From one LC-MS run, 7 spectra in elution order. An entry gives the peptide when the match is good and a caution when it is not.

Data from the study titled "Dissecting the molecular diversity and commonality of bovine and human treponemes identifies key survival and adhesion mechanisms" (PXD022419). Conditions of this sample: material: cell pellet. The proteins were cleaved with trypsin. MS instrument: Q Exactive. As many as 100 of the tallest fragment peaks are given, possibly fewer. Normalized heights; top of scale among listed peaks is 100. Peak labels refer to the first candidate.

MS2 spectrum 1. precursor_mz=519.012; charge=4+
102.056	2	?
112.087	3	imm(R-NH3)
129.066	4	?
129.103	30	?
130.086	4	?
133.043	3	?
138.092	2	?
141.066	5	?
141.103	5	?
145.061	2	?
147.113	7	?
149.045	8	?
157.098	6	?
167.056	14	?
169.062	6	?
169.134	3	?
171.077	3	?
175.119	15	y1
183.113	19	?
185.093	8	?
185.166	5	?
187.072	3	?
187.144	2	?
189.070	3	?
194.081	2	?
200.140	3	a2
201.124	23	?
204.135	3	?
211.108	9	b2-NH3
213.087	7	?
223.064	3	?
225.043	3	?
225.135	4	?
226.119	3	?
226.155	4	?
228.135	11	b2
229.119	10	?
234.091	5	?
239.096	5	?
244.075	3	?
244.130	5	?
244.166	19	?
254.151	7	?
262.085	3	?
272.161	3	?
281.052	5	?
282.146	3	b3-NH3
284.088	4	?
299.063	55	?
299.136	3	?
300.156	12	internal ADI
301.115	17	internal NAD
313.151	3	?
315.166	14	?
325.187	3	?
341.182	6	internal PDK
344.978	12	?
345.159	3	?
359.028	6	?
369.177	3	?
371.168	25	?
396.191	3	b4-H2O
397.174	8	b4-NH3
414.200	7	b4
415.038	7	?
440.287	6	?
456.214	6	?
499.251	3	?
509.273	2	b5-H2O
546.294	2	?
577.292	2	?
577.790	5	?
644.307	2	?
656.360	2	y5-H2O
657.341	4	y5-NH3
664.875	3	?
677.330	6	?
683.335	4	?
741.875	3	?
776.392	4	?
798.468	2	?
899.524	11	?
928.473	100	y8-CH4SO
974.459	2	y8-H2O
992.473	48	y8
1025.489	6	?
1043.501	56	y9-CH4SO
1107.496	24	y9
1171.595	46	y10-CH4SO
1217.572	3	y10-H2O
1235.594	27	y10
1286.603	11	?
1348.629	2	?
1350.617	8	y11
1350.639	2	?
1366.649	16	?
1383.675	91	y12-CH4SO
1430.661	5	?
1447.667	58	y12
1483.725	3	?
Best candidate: LNADIVPDKN[Deamidated]GNM[Oxidation]TQNRR
Certainty: 0.90
Chemical formula: C83H141N29O31S
Backbone bonds with an ion: 8 of 17

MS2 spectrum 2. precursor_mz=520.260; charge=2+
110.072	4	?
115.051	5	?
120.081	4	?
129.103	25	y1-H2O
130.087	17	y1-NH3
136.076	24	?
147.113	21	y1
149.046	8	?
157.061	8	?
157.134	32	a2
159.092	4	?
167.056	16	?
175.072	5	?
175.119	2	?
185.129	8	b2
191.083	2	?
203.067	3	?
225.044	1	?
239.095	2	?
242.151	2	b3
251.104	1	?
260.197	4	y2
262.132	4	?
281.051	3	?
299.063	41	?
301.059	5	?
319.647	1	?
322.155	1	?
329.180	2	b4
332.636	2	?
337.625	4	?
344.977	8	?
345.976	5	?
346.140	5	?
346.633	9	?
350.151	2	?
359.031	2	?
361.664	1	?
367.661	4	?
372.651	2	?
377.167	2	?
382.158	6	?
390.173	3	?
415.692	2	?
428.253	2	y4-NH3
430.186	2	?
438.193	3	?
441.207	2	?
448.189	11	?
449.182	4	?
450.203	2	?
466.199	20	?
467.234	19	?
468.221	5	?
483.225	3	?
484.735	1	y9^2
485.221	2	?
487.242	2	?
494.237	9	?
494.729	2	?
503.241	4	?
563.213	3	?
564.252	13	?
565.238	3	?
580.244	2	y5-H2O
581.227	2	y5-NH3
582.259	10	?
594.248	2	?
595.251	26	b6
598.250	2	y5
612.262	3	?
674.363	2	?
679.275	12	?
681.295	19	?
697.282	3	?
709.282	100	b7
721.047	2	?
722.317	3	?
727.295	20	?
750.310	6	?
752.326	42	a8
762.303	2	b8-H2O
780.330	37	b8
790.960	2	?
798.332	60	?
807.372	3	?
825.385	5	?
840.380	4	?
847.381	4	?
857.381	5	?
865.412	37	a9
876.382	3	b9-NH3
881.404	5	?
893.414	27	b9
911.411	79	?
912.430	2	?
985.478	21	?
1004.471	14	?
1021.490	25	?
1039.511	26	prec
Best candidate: AIGSLDNALK with a calcium ion in place of two protons (+37.947 Da); the site is not settled
Certainty: 0.90

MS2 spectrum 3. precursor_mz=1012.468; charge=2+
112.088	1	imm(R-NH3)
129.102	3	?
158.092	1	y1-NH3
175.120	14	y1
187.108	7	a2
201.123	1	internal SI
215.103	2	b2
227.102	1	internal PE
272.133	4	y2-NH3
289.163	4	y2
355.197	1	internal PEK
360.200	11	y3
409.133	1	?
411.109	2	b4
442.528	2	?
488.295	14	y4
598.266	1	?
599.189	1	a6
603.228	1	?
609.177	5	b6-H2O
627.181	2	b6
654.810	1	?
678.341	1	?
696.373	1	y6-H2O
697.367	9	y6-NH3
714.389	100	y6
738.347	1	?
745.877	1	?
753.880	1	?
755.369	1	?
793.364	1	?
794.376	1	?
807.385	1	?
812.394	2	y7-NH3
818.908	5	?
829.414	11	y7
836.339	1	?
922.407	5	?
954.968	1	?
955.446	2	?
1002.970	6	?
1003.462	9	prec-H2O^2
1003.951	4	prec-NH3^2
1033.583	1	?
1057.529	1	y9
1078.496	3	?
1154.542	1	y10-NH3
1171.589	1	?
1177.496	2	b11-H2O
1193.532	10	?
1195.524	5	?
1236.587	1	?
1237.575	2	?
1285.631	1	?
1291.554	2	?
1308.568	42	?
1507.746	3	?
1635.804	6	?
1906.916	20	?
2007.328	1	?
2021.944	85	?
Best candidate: DVGDESILNIDDPEKANR with an aluminium ion in place of three protons (+23.958 Da); the site is not settled
Certainty: 0.90

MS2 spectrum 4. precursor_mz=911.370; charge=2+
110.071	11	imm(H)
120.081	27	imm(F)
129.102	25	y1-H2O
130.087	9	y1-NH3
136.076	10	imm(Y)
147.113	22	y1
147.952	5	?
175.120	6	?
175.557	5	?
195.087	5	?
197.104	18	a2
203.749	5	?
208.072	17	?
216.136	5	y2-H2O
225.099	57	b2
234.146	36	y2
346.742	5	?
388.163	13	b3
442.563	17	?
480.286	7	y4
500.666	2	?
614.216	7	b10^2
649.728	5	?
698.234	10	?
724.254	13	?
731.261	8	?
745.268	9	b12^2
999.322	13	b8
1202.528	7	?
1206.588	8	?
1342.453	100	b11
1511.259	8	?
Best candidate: SHYTMPDEVEDFVSK + a calcium ion in place of two protons (+37.947 Da) (site open)
Certainty: 0.90

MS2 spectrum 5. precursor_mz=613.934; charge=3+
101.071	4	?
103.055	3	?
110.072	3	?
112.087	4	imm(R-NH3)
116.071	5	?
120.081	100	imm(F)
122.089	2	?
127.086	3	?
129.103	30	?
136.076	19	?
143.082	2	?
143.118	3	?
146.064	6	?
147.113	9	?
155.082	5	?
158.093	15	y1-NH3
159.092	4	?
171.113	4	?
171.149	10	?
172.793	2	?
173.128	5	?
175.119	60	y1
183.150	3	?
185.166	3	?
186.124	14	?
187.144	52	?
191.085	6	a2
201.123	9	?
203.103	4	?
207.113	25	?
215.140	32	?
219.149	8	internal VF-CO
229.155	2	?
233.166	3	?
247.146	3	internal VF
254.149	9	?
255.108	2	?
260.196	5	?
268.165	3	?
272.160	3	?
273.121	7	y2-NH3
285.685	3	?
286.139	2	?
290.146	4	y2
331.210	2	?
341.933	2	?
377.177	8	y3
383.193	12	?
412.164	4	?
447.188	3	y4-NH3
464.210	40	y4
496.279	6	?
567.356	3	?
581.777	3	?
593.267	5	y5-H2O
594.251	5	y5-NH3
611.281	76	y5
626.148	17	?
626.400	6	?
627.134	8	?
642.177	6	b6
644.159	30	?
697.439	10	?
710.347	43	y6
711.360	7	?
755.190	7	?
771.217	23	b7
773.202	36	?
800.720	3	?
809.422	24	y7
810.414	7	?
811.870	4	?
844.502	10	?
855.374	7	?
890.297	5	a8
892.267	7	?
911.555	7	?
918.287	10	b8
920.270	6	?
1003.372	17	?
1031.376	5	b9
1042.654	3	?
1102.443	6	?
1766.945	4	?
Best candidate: MSNDGDEFIVVFSSDR with a sodium ion in place of a proton (+21.982 Da); the site is not settled
Certainty: 0.90

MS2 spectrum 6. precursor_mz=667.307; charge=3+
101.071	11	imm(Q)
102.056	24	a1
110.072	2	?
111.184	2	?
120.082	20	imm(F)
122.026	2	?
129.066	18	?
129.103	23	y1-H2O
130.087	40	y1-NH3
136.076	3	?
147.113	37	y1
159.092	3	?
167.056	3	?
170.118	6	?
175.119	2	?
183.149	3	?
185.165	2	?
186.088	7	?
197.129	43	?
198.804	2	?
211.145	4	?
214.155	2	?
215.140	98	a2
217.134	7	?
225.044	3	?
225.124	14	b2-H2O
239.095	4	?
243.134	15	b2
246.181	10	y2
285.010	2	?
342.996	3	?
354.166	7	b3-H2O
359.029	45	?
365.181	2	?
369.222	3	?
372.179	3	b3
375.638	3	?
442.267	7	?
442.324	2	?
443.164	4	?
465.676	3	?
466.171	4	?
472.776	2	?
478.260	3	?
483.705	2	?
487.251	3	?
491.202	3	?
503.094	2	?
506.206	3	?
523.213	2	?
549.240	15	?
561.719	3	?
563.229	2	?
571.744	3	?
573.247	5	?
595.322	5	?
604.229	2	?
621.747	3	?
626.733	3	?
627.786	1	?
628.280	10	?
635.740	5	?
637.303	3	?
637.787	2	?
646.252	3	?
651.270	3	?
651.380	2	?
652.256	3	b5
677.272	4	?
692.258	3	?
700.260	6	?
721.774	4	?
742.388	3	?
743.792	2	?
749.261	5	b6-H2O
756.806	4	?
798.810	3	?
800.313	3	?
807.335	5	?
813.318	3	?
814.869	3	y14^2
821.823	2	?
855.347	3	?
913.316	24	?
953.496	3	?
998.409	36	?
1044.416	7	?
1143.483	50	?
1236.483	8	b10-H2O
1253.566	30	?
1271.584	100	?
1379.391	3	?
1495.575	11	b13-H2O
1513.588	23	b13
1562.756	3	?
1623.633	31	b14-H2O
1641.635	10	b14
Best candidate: EIELEDPFENMGAQLVK and a calcium ion in place of two protons (+37.947 Da), position not fixed by the fragments
Certainty: 0.40

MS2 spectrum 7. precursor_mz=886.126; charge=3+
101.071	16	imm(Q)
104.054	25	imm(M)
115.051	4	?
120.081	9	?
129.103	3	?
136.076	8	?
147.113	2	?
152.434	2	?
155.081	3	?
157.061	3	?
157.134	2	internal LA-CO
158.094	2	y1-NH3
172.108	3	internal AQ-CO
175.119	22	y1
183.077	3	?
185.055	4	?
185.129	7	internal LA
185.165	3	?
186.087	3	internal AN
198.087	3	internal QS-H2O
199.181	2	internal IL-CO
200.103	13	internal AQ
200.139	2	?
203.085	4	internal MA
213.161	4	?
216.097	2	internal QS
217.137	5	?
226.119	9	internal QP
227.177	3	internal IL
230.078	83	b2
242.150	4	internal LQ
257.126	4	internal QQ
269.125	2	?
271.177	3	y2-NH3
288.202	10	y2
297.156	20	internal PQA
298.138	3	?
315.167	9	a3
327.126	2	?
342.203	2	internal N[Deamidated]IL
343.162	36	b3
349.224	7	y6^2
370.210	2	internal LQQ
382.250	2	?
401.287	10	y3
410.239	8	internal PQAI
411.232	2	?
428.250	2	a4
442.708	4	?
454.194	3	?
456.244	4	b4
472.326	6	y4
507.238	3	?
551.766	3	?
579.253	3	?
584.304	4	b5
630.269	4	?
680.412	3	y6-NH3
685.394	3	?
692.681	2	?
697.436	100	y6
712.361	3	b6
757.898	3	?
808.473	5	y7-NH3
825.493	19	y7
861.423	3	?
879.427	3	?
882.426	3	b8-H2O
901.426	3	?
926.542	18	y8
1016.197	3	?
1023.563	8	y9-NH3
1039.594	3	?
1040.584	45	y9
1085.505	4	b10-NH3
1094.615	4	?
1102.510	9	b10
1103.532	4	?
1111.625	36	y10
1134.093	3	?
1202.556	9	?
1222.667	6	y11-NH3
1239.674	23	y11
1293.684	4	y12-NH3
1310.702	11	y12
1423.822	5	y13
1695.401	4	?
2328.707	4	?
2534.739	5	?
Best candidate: NN[Deamidated]ILQQSTMAMLAQANTQPQAILR
Certainty: 0.75
Next best: N[Deamidated]NILQQSTMAMLAQANTQPQAILR (0.20)
Same sequence; the site is what is uncertain.